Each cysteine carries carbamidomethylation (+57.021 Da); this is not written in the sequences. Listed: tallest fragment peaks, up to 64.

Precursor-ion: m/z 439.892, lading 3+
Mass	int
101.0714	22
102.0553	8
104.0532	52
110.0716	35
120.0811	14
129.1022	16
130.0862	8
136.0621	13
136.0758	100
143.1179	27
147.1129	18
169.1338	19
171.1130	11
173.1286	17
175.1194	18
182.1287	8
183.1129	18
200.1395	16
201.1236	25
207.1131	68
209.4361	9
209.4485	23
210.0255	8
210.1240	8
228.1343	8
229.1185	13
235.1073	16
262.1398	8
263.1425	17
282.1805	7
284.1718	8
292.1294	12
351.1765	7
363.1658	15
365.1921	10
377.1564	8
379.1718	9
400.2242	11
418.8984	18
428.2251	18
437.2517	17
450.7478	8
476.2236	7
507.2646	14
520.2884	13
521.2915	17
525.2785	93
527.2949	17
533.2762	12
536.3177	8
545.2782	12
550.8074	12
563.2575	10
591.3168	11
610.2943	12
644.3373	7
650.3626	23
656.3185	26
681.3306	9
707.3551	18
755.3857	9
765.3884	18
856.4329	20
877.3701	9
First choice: AYQVTVMPSGHK
Certainty: 99%
Could also be: none
Chemical formula: C58H92N16O17S
Monoisotopic mass: 1316.6547 Da
Bonds covered: 9 of 11
Source protein: 2-Polyprenylphenol hydroxylase (H16_A3024, Q0K7C2)
Protein positions: 2-13
Order not fixed by the main ion series: A1-Y2, S9-G10
Peak assignments: 147.1129 -> y1, 284.1718 -> y2, 428.2251 -> y4, 525.2785 -> y5, 263.1425 -> y5^2+, 656.3185 -> y6, 755.3857 -> y7, 856.4329 -> y8, 235.1073 -> b2, 363.1658 -> b3, 129.1022 -> y1-H2O, 130.0862 -> y1-NH3, 507.2646 -> y5-H2O, 533.2762 -> y10-H2O^2+, 644.3373 -> b6-H2O, 207.1131 -> a2, 173.1286 -> internal-VT-CO, 183.1129 -> internal-VT-H2O, 200.1395 -> internal-QV-CO, 201.1236 -> internal-VT, 228.1343 -> internal-QV, 292.1294 -> internal-YQ, 379.1718 -> internal-PSGH, 101.0714 -> Imm-Q, 104.0532 -> Imm-M, 110.0716 -> Imm-H, 136.0758 -> Imm-Y

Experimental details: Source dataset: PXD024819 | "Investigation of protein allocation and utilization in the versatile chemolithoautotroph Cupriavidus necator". Material from Cupriavidus necator H16 was analysed. Sample details: strain: H16 (DSM 428); genome: GCA_000009285.2; material: whole cells; setting: chemostat steady state; medium: minimal medium, ammonium limitation (fructose carbon source); dilution rate: 0.20 per hour. The digestion used trypsin. Instrument used: Q Exactive HF. Fragmentation used: HCD.